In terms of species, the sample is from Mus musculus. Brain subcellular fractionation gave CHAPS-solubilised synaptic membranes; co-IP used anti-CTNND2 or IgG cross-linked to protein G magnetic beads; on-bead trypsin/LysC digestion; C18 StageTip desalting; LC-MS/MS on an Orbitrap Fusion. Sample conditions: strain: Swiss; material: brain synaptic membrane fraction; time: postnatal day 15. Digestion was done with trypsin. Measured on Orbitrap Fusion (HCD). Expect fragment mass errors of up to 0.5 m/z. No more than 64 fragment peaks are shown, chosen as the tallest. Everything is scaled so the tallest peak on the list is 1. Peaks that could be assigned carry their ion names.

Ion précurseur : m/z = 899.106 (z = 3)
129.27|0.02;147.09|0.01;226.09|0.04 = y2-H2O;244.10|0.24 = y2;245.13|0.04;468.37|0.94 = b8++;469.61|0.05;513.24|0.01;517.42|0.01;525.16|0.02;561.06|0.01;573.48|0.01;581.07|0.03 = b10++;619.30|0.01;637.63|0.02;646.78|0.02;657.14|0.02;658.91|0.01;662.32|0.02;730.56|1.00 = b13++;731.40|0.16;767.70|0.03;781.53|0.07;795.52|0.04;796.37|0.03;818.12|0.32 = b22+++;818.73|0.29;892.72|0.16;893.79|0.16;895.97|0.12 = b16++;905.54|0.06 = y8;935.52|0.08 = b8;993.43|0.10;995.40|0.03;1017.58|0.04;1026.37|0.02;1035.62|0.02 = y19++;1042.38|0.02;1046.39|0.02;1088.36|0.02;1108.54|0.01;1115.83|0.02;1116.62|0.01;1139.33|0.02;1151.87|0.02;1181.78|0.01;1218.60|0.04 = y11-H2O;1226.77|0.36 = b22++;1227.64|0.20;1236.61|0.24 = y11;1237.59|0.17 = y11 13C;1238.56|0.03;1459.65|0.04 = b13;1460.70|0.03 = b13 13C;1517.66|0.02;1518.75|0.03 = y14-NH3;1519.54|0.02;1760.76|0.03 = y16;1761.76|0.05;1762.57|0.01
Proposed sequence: RGQQRPPDPQPSDPPHPFNTSDPK (confidence 0.90)
Monoisotopic mass: 2694.2899 Da
Cleavages seen: 6 of 23
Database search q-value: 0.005
Residues whose order the peaks leave open: R1-R5, P6-D8, P9-Q10, P11-D13, P14-H16, P17-D22, P23-K24